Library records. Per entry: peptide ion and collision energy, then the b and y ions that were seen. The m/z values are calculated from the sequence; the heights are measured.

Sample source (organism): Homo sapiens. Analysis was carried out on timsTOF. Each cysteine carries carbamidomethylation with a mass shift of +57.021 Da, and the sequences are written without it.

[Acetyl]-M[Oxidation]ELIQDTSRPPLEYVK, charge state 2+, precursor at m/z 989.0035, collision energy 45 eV
pic 319.096 / 100.0 <b2>
pic 409.245 / 97.4 <y3>
pic 432.180 / 28.2 <b3>
pic 545.264 / 80.3 <b4>
pic 845.477 / 53.0 <y7>
pic 1001.578 / 59.8 <y8>
pic 1088.610 / 23.9 <y9>
pic 1132.530 / 33.3 <b9>
pic 1189.658 / 41.9 <y10>
pic 1304.684 / 61.5 <y11>
pic 1432.743 / 48.7 <y12>

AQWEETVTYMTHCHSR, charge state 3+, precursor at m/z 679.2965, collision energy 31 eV
pic 386.182 / 39.5 <b3>
pic 399.210 / 50.4 <y3>
pic 515.225 / 26.9 <b4>
pic 596.753 / 43.7 <y9 2+>
pic 646.287 / 37.4 <y10 2+>
pic 696.811 / 53.4 <y11 2+>
pic 761.332 / 100.0 <y12 2+>
pic 797.347 / 23.1 <y6>
pic 825.854 / 31.5 <y13 2+>
pic 918.893 / 47.9 <y14 2+>
pic 928.388 / 29.8 <y7>
pic 1192.499 / 34.0 <y9>

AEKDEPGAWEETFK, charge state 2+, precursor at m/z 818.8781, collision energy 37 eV
pic 294.181 / 26.8 <y2>
pic 329.182 / 9.7 <b3>
pic 395.229 / 7.2 <y3>
pic 444.209 / 42.3 <b4>
pic 524.271 / 10.9 <y4>
pic 573.251 / 100.0 <b5>
pic 653.314 / 34.4 <y5>
pic 670.304 / 27.8 <b6>
pic 727.326 / 6.4 <b7>
pic 798.363 / 13.3 <b8>
pic 839.393 / 17.4 <y6>
pic 910.430 / 13.0 <y7>
pic 967.452 / 28.3 <y8>
pic 984.442 / 15.6 <b9>
pic 1064.505 / 32.1 <y9>
pic 1113.485 / 11.2 <b10>
pic 1193.547 / 4.9 <y10>
pic 1242.527 / 8.2 <b11>
pic 1308.574 / 12.2 <y11>
pic 1343.575 / 9.4 <b12>
pic 1490.643 / 10.2 <b13>

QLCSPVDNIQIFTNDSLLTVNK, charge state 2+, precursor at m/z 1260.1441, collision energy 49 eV
pic 261.156 / 58.7 <y2>
pic 461.272 / 83.2 <y4>
pic 574.356 / 31.6 <y5>
pic 685.334 / 21.3 <b6>
pic 687.440 / 33.5 <y6>
pic 774.472 / 100.0 <y7>
pic 800.361 / 60.0 <b7>
pic 1027.488 / 32.3 <b9>
pic 1104.589 / 67.1 <y10>
pic 1251.658 / 58.1 <y11>

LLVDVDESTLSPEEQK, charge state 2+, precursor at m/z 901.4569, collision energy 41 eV
pic 227.175 / 14.8 <b2>
pic 275.171 / 9.5 <y2>
pic 326.244 / 13.5 <b3>
pic 404.214 / 11.4 <y3>
pic 441.271 / 37.2 <b4>
pic 533.257 / 13.5 <y4>
pic 540.339 / 19.4 <b5>
pic 630.309 / 85.8 <y5>
pic 655.366 / 10.6 <b6>
pic 717.341 / 100.0 <y6>
pic 784.409 / 9.5 <b7>
pic 830.425 / 22.2 <y7>
pic 871.441 / 19.5 <b8>
pic 931.473 / 35.5 <y8>
pic 972.488 / 21.8 <b9>
pic 1018.505 / 25.0 <y9>
pic 1085.573 / 19.4 <b10>
pic 1147.548 / 19.0 <y10>
pic 1172.604 / 15.4 <b11>
pic 1262.575 / 24.7 <y11>
pic 1361.643 / 7.0 <y12>
pic 1398.700 / 5.9 <b13>
pic 1476.670 / 15.4 <y13>
pic 1575.738 / 7.0 <y14>